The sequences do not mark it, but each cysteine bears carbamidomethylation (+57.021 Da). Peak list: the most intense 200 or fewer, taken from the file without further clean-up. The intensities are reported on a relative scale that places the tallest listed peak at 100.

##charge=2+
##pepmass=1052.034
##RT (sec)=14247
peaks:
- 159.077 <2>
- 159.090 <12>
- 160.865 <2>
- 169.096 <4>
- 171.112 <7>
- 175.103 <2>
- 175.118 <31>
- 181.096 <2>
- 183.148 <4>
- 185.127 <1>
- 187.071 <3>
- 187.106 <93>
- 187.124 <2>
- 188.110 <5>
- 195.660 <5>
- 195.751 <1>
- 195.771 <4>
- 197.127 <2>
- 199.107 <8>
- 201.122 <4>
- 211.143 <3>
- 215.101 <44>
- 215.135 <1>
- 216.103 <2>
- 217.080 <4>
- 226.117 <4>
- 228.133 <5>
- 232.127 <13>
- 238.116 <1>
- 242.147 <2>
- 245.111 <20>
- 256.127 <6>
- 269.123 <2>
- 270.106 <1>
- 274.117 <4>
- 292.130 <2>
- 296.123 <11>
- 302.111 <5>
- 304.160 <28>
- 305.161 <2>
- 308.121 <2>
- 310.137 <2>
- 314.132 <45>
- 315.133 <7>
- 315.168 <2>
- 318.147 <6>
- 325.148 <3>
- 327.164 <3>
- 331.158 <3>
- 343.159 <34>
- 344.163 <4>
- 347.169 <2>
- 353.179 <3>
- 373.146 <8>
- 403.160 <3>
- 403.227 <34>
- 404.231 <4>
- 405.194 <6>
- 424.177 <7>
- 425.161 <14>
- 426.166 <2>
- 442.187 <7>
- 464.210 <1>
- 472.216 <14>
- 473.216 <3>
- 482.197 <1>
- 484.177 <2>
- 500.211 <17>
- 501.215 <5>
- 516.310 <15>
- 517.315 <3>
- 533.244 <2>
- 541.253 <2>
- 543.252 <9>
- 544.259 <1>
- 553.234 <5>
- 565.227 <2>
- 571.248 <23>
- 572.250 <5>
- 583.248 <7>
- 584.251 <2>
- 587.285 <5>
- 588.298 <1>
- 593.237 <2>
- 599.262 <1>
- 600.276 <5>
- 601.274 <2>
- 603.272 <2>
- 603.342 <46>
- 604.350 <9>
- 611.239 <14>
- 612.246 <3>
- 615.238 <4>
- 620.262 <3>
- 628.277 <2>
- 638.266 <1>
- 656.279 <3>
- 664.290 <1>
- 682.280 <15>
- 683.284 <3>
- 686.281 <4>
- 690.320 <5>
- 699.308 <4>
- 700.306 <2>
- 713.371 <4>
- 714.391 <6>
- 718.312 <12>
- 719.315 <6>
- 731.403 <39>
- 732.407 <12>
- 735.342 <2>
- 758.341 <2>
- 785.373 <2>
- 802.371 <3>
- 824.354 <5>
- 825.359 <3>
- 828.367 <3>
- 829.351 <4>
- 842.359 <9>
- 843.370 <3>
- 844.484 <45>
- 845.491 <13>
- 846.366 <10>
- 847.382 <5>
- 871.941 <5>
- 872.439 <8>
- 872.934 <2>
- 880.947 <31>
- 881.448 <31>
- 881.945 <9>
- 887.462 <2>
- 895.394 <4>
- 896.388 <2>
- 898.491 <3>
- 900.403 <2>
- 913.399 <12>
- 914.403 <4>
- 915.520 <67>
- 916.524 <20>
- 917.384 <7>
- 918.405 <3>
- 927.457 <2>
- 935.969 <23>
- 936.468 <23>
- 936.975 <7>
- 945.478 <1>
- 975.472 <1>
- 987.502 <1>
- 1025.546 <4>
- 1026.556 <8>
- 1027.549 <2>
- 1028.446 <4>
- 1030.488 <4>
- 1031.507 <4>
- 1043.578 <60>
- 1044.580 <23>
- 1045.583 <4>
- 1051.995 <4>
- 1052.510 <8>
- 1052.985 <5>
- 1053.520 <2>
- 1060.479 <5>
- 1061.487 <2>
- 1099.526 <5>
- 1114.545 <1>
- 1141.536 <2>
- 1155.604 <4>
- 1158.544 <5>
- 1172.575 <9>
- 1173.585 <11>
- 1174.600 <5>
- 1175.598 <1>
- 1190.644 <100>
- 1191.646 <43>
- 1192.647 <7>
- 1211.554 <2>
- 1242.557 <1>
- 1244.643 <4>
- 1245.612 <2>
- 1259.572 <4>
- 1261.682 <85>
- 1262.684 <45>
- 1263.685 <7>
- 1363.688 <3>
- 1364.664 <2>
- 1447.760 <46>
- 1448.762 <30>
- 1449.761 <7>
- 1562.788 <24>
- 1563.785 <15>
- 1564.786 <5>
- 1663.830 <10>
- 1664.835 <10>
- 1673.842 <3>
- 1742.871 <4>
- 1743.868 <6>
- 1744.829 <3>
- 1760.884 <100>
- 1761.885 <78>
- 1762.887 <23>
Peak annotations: [(175.118, "y1+ +R"), (304.160, "y2+ +E"), (403.227, "y3+ +V"), (516.310, "y4+ +L"), (603.342, "y5+ +S"), (731.403, "y6+ +Q"), (844.484, "y7+ +L"), (915.520, "y8+ +A"), (1043.578, "y9+ +Q"), (1190.644, "y10+ +F"), (1261.682, "y11+ +A"), (1447.760, "y12+ +W"), (1562.788, "y13+ +D"), (1663.830, "y14+ +T"), (1760.884, "y15+ +P"), (880.947, "y15++"), (215.101, "b2+ +DV"), (343.159, "b3+ +Q"), (541.253, "b5+ +PT"), (656.279, "b6+ +D"), (842.359, "b7+ +W"), (913.399, "b8+ +A"), (898.491, "y8-NH3+"), (1026.556, "y9-NH3+"), (1742.871, "y15-H2O+"), (1743.868, "y15-NH3+"), (871.941, "y15-H2O++"), (872.439, "y15-NH3++"), (935.969, "y16-H2O++"), (325.148, "b3-H2O+"), (824.354, "b7-H2O+"), (895.394, "b8-H2O+"), (187.106, "a2+"), (315.168, "a3+"), (171.112, "int(PT-CO)"), (181.096, "int(PT-H2O)"), (185.127, "int(AL)"), (199.107, "int(PT)"), (201.122, "int(SL)"), (217.080, "int(TD)"), (226.117, "int(QP)"), (228.133, "int(VQ)"), (242.147, "int(LQ)"), (274.117, "int(DW-CO)"), (296.123, "int(PTD-H2O)"), (302.111, "int(DW)"), (314.132, "int(PTD)"), (327.164, "int(QPT)"), (347.169, "int(AFQ)"), (373.146, "int(DWA)"), (403.160, "int(TDW)"), (500.211, "int(PTDW)"), (533.244, "int(WAFQ)"), (571.248, "int(PTDWA)"), (718.312, "int(PTDWAF)"), (159.090, "immonium W"), (188.110, "a2+ iso1"), (216.103, "b2+ iso1"), (305.161, "y2+ iso1"), (315.133, "int(PTD) iso1"), (344.163, "b3+ iso1"), (404.231, "y3+ iso1"), (501.215, "int(PTDW) iso1"), (517.315, "y4+ iso1"), (572.250, "int(PTDWA) iso1"), (604.350, "y5+ iso1"), (719.315, "int(PTDWAF) iso1"), (732.407, "y6+ iso1"), (825.359, "b7-H2O+ iso1"), (845.491, "y7+ iso1"), (872.934, "y15-NH3++ iso1"), (881.448, "y15++ iso1"), (881.945, "y15++ iso2"), (914.403, "b8+ iso1"), (916.524, "y8+ iso1"), (936.468, "y16-H2O++ iso1"), (936.975, "y16-H2O++ iso2"), (1044.580, "y9+ iso1"), (1045.583, "y9+ iso2"), (1191.646, "y10+ iso1"), (1192.647, "y10+ iso2"), (1262.684, "y11+ iso1"), (1263.685, "y11+ iso2"), (1448.762, "y12+ iso1"), (1449.761, "y12+ iso2"), (1563.785, "y13+ iso1"), (1564.786, "y13+ iso2"), (1664.835, "y14+ iso1"), (1761.885, "y15+ iso1"), (1762.887, "y15+ iso2")]
Suggested sequence: DVQPTDWAFQALQSLVER
Certainty: 0.99
Also possible: none in contention
Molecular formula: C94H143N25O30
Calculated monoisotopic mass: 2102.0433 Da
Share of listed intensity explained: 80%
Backbone bonds with an ion: 16 of 17
Observed mass: 2102.053 Da
Cleavage: one end was not made by the enzyme

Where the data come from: For digestion, trypsin was used. Instrument: Q Exactive, HCD.